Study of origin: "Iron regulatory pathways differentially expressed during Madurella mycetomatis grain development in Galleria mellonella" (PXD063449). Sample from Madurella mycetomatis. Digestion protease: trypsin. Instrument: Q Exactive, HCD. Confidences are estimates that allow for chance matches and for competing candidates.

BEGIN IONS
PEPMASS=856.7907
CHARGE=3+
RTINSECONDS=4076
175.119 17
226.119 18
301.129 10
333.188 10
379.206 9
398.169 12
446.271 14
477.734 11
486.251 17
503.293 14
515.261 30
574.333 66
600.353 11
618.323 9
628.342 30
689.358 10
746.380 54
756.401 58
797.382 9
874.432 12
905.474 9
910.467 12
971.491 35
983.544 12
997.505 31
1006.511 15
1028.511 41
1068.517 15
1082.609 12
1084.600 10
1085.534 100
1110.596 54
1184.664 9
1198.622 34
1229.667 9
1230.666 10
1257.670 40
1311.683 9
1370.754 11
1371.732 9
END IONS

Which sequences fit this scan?
TIYHIQPSGLFIIGGPQGDAGLTGR
Conf.: high

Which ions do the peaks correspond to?
y1 = 175.119, QP internal = 226.119, YH internal = 301.129, y3 = 333.188, HIQ internal = 379.206, PQGD internal = 398.169, y4 = 446.271, y10-17^2+ = 477.734, y10^2+ = 486.251, y5 = 503.293, b4 = 515.261, y6 = 574.333, a5 = 600.353, b5 = 628.342, y7 = 689.358, y8 = 746.380, b6 = 756.401, y9 = 874.432, y10 = 971.491, b9 = 997.505, y11 = 1028.511, y12-17 = 1068.517, y12 = 1085.534, b10 = 1110.596, y13 = 1198.622, a11 = 1229.667, a11 iso1 = 1230.666, b11 = 1257.670, b12 = 1370.754

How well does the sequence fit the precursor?
Calc. m/z 856.7905, error +0.3 ppm.

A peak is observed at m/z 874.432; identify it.
Assignment for m/z 874.432: y9, i.e. the last 9 residues (QGDAGLTGR), charge 1+.

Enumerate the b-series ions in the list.
b4, b5, b6, b9, b10, b11 and b12.

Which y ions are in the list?
y1, y3, y4, y5, y6, y7, y8, y9, y10, y11, y12 and y13.